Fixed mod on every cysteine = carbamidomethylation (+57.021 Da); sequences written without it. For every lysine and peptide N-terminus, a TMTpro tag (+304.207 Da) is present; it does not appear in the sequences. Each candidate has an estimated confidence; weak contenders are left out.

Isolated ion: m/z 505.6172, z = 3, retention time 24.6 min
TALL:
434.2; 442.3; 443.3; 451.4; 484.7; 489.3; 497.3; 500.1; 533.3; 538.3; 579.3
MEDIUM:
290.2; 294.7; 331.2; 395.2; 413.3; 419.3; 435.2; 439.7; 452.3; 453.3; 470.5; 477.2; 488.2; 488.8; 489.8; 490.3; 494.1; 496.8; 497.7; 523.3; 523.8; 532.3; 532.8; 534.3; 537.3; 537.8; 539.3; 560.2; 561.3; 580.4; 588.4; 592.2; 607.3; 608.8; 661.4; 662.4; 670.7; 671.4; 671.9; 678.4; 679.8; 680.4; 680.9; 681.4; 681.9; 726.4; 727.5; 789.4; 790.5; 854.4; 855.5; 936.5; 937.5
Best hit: EVQQFHPAVR
Confidence: 99%
Modifications: only the fixed ones
Chemical formula: C62[13C]7H108N18[15N]2O18
Theoretical neutral mass: 1513.8326 Da
Precursor mass error: -1.9 ppm
Explained intensity: 34%
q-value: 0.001
Observed mass: 1513.830 Da
What each peak is:
- 290.2: y5 2+
- 434.2: b1
- 435.2: b1 13C
- 442.3: y4
- 443.3: y4 13C
- 533.3: b2
- 534.3: b2 13C
- 537.3: b6 2+
- 579.3: y5
- 661.4: b3
- 662.4: b3 13C
- 726.4: y6
- 727.5: y6 13C
- 789.4: b4
- 854.4: y7
- 936.5: b5
- 937.5: b5 13C

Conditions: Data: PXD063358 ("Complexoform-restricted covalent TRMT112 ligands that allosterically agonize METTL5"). Organism(s): Homo sapiens. Recorded for this sample: strain: Ramos; material: cells; extract: streptavidin enrichment of probe-labelled proteins (protein-directed ABPP); method: TMT multiplex, MS3, Orbitrap; multiplexed conditions: DMSO or competitors FWG-1A, FWG-1B, FWG-2A, FWG-2B (50 µM, 3 h) followed by alkyne probes FWG-3A, FWG-3B, FWG-4A, FWG-4B (10 µM, 1 h); fraction: 06. Proteins were proteolysed with trypsin. Fragmentation = CID. Fragments were measured at unit resolution, so match them within 0.5 m/z.